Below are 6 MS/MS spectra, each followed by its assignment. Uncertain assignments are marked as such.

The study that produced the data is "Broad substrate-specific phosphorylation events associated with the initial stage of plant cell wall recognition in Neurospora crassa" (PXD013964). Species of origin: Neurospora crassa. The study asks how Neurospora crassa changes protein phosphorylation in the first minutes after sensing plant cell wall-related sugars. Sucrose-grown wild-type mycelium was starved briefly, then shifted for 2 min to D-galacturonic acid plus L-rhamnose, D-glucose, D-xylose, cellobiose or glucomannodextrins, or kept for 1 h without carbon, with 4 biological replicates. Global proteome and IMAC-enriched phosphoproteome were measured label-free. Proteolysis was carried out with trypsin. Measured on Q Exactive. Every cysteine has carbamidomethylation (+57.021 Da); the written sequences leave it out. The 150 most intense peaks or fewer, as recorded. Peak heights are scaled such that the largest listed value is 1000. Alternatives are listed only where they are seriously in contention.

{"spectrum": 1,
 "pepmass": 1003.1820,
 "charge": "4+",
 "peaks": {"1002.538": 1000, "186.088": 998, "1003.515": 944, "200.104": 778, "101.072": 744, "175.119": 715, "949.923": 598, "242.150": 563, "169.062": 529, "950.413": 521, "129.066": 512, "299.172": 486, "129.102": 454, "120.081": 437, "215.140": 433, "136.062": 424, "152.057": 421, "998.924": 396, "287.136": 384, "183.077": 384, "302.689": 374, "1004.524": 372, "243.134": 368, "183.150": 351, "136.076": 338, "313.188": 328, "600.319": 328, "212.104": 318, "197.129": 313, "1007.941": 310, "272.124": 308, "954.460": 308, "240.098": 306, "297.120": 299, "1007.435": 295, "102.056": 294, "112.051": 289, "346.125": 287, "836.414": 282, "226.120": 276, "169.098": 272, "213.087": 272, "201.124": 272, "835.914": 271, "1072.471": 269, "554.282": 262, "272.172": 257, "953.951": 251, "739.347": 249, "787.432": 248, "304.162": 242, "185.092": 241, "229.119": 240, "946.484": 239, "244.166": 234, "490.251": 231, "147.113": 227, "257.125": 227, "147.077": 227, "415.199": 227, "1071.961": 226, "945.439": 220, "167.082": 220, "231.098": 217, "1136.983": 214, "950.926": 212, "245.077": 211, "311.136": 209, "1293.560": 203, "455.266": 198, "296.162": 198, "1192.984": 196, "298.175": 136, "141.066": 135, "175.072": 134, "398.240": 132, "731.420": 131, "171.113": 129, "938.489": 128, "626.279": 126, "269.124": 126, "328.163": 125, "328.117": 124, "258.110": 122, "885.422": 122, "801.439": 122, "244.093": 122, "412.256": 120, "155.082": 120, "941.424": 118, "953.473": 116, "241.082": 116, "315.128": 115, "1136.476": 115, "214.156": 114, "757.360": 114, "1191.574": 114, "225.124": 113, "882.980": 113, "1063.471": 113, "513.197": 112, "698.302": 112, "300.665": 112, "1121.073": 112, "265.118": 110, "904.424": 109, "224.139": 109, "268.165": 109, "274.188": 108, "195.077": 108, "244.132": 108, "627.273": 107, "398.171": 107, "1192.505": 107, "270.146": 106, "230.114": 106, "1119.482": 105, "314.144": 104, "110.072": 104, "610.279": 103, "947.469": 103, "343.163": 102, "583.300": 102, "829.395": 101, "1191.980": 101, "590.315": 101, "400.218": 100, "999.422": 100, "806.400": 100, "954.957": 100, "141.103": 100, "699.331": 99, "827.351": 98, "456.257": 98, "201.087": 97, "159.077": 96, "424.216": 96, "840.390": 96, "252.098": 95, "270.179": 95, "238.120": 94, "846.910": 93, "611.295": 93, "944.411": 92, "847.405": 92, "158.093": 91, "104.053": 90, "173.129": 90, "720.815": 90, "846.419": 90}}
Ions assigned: 101.072 = imm Q | 102.056 = imm E | 158.093 = a2 | 169.062 = b2-NH3 | 175.119 = y1 | 186.088 = b2 | 269.124 = b3-H2O | 287.136 = b3 | 297.120 = internal EGQ-H2O | 300.665 = y5-H3PO4++ | 304.162 = y2 | 313.188 = internal LQA | 314.144 = internal GQQ | 315.128 = internal EGQ | 328.117 = internal TED-H2O | 328.163 = internal QAQ | 346.125 = internal TED | 398.171 = b4-H2O | 415.199 = y7-H3PO4++ | 513.197 = b5-H2O | 600.319 = y5-H3PO4 | 626.279 = b6-H2O | 627.273 = y4 | 698.302 = y5 | 829.395 = y7-H3PO4 | 885.422 = b8 | 944.411 = y8-H3PO4 | 949.923 = y16-H3PO4++ | 998.924 = y16++ | 999.422 = y16++ isotope | 1007.435 = y17-H3PO4++ | 1007.941 = y17-H3PO4++ isotope | 1071.961 = y18-H3PO4++ | 1072.471 = y18-H3PO4++ isotope | 1136.476 = y19-H3PO4++ | 1136.983 = y19-H3PO4++ isotope
ID: GQTEDLLQAQLEGQQEEDGQQQQQEQDNDARS(ph)ER picked at isotope +1
Estimated confidence: fairly confident, 90%

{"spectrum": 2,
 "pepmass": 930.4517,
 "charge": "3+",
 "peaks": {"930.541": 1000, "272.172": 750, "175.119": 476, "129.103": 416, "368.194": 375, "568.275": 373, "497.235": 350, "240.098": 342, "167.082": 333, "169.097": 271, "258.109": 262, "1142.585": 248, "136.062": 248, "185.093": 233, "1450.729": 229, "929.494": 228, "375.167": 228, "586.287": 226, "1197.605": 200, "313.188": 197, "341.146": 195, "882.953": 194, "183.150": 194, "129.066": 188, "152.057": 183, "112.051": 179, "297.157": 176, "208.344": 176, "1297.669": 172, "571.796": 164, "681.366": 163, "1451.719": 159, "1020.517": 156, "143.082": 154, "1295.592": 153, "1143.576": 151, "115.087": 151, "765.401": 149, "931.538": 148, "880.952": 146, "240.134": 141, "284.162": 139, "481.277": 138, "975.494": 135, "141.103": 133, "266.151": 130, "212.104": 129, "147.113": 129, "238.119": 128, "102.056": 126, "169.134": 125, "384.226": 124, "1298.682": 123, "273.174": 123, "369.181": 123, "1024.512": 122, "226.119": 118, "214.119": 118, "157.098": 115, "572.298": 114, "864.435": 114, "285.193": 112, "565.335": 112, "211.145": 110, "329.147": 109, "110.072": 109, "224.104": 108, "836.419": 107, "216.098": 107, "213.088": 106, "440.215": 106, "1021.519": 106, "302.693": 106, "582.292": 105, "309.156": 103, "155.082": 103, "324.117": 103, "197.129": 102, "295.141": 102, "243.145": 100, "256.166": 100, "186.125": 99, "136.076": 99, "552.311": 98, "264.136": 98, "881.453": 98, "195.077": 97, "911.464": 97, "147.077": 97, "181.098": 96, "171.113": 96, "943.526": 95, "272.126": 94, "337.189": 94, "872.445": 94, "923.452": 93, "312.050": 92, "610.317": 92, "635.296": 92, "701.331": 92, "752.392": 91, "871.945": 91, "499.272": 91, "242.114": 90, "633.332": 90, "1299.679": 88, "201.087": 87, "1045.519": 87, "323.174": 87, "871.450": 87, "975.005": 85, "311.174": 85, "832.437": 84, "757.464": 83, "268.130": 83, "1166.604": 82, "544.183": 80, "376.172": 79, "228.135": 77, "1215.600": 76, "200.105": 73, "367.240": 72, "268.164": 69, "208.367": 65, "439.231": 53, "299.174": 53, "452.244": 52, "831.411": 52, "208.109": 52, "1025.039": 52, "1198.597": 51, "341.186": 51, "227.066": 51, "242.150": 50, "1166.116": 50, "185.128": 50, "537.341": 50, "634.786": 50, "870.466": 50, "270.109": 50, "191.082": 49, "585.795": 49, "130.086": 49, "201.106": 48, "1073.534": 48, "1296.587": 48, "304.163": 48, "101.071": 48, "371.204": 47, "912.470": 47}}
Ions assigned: 101.071 = imm Q | 102.056 = a1 | 175.119 = y1 | 240.098 = b2-H2O | 258.109 = b2 | 341.146 = b3-H2O | 571.796 = y12++ | 572.298 = y12++ isotope | 633.332 = y7 | 871.450 = b20-H3PO4++ | 871.945 = b20-H3PO4++ isotope | 872.445 = b20-H3PO4++ 2nd isotope | 975.005 = y23-H3PO4++ | 1045.519 = y11 | 1142.585 = y12 | 1166.116 = y27-H3PO4++ | 1450.729 = y16-H3PO4
ID: EQTPSVVGAGAGGKPGT(ph)APPSEVGGSTVGR picked at isotope +2
Estimated confidence: leaning, 75%
Other candidates: EQT(ph)PSVVGAGAGGKPGTAPPSEVGGSTVGR picked at isotope +2 - doubtful, 5%; EQTPS(ph)VVGAGAGGKPGTAPPSEVGGSTVGR picked at isotope +2 - doubtful, 5%
The doubt is over which residue is modified.

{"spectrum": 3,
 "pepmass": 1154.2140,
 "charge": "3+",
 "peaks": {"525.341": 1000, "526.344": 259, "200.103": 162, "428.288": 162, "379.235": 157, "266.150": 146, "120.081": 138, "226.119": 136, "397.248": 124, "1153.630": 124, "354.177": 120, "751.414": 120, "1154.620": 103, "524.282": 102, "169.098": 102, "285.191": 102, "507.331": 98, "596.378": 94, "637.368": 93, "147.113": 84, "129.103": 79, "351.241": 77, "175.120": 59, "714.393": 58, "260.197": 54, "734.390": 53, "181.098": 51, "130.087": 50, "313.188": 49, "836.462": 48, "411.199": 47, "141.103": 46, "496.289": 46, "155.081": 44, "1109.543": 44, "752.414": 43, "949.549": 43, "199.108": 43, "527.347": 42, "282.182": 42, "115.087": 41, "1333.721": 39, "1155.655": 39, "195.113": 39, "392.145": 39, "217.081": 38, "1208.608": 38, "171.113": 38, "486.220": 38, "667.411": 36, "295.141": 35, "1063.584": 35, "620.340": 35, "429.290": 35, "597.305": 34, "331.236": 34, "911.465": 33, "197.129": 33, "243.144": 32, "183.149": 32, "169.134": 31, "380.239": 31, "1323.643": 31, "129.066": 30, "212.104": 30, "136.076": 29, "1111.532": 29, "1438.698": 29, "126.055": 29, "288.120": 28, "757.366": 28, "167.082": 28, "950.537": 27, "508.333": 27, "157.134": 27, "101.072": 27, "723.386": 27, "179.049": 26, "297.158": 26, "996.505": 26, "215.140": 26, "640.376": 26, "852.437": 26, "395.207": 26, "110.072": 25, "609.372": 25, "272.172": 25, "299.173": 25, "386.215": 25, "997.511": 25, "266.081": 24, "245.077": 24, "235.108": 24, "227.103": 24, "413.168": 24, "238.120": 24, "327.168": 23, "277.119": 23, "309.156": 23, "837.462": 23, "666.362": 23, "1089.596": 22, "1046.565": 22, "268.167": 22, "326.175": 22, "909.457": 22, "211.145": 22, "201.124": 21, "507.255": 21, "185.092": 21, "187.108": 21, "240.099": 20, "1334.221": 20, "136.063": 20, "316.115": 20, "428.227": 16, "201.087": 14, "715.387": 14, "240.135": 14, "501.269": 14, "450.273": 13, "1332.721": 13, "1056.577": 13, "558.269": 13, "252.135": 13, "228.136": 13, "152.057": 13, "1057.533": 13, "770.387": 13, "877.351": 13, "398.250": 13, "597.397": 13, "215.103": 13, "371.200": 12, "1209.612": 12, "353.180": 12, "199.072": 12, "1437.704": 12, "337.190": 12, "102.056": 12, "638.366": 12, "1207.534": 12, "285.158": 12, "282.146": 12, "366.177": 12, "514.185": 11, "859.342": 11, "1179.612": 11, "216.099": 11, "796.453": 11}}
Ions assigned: 101.072 = a2 | 102.056 = imm E | 120.081 = imm F | 129.066 = b2 | 129.103 = y1-H2O | 130.087 = y1-NH3 | 147.113 = y1 | 200.103 = b3 | 240.135 = internal AAP | 260.197 = y2 | 266.150 = internal APP | 282.182 = internal AIP | 285.191 = a4 | 288.120 = internal ATD | 299.173 = internal QGL | 313.188 = b4 | 316.115 = internal DEA | 331.236 = y3 | 337.190 = internal AAPP | 354.177 = internal PQQ | 379.235 = internal PPAI | 380.239 = internal PPAI isotope | 392.145 = internal DFE | 411.199 = internal PQQG | 428.288 = y4 | 429.290 = y4 isotope | 486.220 = internal PTATD | 524.282 = internal PQQGL | 525.341 = y5 | 526.344 = y5 isotope | 527.347 = y5 2nd isotope | 596.378 = y6 | 637.368 = internal PQQGLI | 638.366 = a7 | 666.362 = b7 | 667.411 = y7 | 723.386 = b8 | 796.453 = y8 | 836.462 = b9 | 837.462 = b9 isotope | 949.549 = b10 | 1046.565 = b11-NH3 | 1063.584 = b11 | 1109.543 = y11-H3PO4 | 1207.534 = y11 | 1208.608 = y12-H3PO4 | 1209.612 = y12-H3PO4 isotope | 1323.643 = y13-H3PO4 | 1332.721 = b14 | 1333.721 = b14 isotope
ID: AGAIPQQGLINPTATDFEDVDVS(ph)EDEAAPPAIK picked at isotope +1
Estimated confidence: confident, 98%

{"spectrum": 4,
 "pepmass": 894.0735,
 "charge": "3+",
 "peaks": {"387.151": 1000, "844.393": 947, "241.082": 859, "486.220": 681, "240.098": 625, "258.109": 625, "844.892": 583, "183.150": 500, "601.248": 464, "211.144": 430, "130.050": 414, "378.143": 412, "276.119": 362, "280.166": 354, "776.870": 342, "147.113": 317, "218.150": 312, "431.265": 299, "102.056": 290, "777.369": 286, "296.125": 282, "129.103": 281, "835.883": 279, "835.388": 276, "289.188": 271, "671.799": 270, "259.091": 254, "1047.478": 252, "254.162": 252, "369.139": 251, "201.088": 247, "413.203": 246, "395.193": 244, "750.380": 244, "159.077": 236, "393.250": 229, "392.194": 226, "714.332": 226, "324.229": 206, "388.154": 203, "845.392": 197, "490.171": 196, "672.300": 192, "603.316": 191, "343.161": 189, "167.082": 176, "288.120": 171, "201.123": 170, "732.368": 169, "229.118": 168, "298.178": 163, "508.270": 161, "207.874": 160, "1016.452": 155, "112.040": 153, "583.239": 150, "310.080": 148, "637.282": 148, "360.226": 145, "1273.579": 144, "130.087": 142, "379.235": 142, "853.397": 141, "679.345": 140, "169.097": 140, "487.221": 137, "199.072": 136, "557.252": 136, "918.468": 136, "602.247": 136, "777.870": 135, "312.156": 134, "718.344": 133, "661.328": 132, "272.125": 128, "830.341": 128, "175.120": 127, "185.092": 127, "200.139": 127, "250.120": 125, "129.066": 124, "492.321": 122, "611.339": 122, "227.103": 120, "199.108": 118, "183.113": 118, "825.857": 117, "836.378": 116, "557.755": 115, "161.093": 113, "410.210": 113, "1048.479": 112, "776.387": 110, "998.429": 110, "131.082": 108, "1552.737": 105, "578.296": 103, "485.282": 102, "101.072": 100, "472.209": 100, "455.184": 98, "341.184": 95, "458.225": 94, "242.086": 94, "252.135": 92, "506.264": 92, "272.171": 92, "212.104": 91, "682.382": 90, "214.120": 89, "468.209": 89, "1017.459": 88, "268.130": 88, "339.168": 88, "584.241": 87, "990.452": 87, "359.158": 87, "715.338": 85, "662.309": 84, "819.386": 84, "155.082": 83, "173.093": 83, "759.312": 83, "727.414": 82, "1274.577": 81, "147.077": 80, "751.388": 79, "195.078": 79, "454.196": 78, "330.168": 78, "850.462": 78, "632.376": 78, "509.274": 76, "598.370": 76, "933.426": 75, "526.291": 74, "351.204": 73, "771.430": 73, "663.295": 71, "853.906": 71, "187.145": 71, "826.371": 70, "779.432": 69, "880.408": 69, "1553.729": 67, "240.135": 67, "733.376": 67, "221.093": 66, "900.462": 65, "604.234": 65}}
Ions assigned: 101.072 = imm Q | 102.056 = a1 | 129.103 = y1-H2O | 130.087 = y1-NH3 | 147.113 = y1 | 173.093 = a2 | 201.088 = b2 | 240.098 = b3-H2O | 258.109 = b3 | 359.158 = a4 | 369.139 = b4-H2O | 387.151 = b4 | 388.154 = b4 isotope | 583.239 = b6-H2O | 584.241 = b6-H2O isotope | 601.248 = b6 | 602.247 = b6 isotope
ID: EAGEDVS(ph)ALEANSLDEQARRYFK picked at isotope +2
Estimated confidence: doubtful, 25%
Other candidates: EAGEDVSALEANS(ph)LDEQARRYFK picked at isotope +2 - doubtful, 20%; EAGEDVSALEANSLDEQARRY(ph)FK picked at isotope +2 - doubtful, 10%
The doubt is over which residue is modified.

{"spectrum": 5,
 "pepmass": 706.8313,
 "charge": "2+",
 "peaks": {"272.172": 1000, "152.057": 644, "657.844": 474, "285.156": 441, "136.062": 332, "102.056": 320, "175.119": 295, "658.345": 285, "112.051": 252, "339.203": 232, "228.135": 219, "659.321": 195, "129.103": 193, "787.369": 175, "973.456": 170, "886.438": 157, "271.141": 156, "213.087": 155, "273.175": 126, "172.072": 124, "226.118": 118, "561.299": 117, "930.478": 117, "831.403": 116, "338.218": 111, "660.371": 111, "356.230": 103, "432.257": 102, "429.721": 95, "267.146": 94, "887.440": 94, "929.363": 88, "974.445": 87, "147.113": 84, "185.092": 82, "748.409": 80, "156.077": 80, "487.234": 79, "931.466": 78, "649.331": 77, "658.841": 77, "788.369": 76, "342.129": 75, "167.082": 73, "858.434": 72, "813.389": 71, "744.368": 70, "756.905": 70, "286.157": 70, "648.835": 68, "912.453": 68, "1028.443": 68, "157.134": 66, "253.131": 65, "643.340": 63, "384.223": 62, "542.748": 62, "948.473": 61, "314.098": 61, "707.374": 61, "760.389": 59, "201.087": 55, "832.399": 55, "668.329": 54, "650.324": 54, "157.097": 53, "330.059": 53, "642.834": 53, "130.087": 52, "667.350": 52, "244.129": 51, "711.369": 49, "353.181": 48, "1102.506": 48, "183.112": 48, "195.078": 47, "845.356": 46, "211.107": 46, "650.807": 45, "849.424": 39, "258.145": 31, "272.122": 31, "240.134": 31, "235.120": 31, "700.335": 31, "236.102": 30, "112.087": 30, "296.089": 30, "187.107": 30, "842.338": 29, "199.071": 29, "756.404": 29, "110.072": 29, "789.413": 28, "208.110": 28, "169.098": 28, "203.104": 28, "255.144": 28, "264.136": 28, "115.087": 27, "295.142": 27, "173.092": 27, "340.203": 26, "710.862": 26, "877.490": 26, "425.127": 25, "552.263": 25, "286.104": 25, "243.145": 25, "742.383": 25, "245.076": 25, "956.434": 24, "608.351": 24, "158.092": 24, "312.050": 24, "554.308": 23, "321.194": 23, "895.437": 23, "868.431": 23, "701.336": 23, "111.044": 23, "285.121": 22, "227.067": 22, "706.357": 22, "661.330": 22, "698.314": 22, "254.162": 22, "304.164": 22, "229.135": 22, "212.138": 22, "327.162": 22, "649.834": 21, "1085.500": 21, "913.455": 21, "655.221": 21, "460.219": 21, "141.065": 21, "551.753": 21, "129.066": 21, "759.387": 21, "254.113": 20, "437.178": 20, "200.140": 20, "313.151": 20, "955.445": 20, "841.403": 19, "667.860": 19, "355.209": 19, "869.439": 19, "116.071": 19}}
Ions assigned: 112.087 = imm R-NH3 | 158.092 = y1-NH3 | 175.119 = y1 | 200.140 = a2 | 211.107 = b2-NH3 | 226.118 = internal VSG-H2O | 228.135 = b2 | 244.129 = internal VSG | 254.162 = y2-H2O | 255.144 = y2-NH3 | 267.146 = b3-H2O | 271.141 = internal NGV | 272.172 = y2 | 273.175 = y2 isotope | 285.156 = b3 | 286.157 = b3 isotope | 355.209 = y3-H2O | 356.230 = a4 | 384.223 = b4 | 561.299 = y5 | 744.368 = y8-H3PO4 | 831.403 = y9-H3PO4 | 832.399 = y9-H3PO4 isotope | 842.338 = y8 | 929.363 = y9 | 1028.443 = y10
ID: LNGVVSGS(ph)GSTTPR picked at isotope +1
Estimated confidence: tentative, 45%
Other candidates: LNGVVS(ph)GSGSTTPR picked at isotope +1 - doubtful, 25%; LNGVVSGSGSTT(ph)PR picked at isotope +1 - doubtful, 10%
The doubt is over which residue is modified.

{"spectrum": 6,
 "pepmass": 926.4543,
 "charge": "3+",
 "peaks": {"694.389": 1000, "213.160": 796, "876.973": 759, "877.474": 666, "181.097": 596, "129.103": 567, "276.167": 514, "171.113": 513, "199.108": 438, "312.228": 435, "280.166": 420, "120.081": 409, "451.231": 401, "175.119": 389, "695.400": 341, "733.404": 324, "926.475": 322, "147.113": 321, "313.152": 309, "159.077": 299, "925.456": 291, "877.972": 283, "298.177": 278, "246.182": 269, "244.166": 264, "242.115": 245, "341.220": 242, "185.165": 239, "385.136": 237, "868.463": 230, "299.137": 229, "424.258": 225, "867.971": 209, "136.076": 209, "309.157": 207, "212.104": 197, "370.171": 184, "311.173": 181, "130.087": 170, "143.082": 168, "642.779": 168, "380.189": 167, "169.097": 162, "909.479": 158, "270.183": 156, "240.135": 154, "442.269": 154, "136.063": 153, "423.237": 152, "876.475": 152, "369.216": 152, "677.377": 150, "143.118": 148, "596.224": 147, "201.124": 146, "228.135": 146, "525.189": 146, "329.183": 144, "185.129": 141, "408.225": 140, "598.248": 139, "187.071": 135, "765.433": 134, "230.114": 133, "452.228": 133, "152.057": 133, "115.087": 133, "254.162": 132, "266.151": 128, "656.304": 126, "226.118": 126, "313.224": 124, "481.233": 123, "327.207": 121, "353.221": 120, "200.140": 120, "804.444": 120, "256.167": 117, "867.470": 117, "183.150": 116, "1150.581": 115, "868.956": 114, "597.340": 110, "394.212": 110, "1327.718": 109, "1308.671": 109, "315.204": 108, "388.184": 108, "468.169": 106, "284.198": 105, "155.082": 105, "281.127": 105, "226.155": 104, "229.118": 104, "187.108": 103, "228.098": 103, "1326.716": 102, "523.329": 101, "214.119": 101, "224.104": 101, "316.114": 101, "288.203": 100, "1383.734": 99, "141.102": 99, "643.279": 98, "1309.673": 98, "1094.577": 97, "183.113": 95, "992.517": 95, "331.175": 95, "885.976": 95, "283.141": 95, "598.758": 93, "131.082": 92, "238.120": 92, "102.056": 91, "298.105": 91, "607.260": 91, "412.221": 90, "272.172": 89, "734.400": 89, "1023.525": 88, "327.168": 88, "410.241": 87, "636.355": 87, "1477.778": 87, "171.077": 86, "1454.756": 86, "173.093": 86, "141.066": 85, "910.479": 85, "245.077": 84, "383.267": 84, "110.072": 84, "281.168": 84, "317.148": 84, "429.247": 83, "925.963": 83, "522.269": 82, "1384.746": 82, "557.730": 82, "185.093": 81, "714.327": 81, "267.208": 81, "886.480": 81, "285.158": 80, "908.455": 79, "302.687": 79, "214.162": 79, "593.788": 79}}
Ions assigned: 129.103 = y1-H2O | 130.087 = y1-NH3 | 147.113 = y1 | 155.082 = b2-H2O | 173.093 = b2 | 226.155 = y2-H2O | 242.115 = b3-H2O | 244.166 = y2 | 298.177 = y3-NH3 | 313.152 = b4-H2O | 315.204 = y3 | 412.221 = b5-H2O | 429.247 = y4 | 597.340 = y6 | 694.389 = y7 | 765.433 = y8 | 909.479 = y10 | 910.479 = y10 isotope | 1023.525 = y11 | 1094.577 = y12
ID: ATSAVS(ph)GTSGNTVAAAIAAANGSAPPANAPK picked at isotope +2
Estimated confidence: doubtful, 35%
Other candidates: ATS(ph)AVSGTSGNTVAAAIAAANGSAPPANAPK picked at isotope +2 - doubtful, 15%; ATSAVSGTS(ph)GNTVAAAIAAANGSAPPANAPK picked at isotope +2 - doubtful, 10%; ATSAVSGT(ph)SGNTVAAAIAAANGSAPPANAPK picked at isotope +2 - doubtful, 10%
The doubt is over which residue is modified.